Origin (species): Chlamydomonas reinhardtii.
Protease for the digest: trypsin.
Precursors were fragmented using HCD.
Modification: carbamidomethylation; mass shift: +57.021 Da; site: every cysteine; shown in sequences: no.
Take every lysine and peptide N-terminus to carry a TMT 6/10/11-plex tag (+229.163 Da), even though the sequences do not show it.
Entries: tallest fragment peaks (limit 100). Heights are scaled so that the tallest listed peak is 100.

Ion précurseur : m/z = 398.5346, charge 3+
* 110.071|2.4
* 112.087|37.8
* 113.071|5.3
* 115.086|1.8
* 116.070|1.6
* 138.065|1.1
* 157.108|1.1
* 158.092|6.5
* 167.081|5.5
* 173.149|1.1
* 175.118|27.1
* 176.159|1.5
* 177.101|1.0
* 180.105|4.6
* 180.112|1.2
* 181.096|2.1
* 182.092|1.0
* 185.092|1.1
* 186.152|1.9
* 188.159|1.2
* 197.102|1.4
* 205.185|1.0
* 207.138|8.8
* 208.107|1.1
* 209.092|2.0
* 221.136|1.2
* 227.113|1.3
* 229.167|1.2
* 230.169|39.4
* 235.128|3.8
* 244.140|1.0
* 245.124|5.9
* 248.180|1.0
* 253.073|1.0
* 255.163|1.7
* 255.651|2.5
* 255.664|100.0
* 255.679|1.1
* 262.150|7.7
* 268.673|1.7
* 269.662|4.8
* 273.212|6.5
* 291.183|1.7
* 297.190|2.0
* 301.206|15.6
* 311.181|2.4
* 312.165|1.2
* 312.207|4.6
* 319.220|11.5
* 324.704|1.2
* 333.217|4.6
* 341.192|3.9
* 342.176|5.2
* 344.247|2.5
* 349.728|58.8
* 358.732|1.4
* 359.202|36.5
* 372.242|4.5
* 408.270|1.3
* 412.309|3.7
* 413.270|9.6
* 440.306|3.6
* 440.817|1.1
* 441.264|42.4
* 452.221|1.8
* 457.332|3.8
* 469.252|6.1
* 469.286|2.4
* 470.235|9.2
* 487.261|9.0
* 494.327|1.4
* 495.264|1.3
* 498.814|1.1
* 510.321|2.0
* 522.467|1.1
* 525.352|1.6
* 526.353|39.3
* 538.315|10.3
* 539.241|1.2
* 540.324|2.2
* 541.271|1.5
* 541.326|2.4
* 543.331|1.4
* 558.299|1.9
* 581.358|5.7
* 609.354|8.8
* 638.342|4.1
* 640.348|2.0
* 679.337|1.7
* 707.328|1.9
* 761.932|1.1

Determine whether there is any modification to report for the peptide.
The answer is yes: phosphorylation on S3.

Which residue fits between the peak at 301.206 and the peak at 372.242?
That is a gap of 71.036, so it matches alanine (A) (residue mass 71.037).

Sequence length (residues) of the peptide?
A total of 9 residues.

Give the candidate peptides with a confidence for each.
- AAS[Phospho]PAQPSR: 99%

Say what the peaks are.
112.087: Imm-R-NH3
157.108: y1-H2O
158.092: y1-NH3
175.118: y1
180.105: y3^2
230.169: intact tag
235.128: y4-H2O^2
244.140: y2-H2O
245.124: y2-NH3
262.150: y2
273.212: a1
301.206: b1
341.192: y3-H2O
342.176: y3-NH3
344.247: a2
359.202: y3
372.242: b2
441.264: b3-H3PO4
469.252: y4-H2O
470.235: y4-NH3
487.261: y4
538.315: b4-H3PO4
539.241: b3
541.271: y5-NH3
558.299: y5
609.354: b5-H3PO4
679.337: a5
707.328: b5

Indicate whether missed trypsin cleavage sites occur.
Zero.

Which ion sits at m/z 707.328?
m/z 707.328 corresponds to b5, i.e. the first 5 residues (AASPA), charge 1+.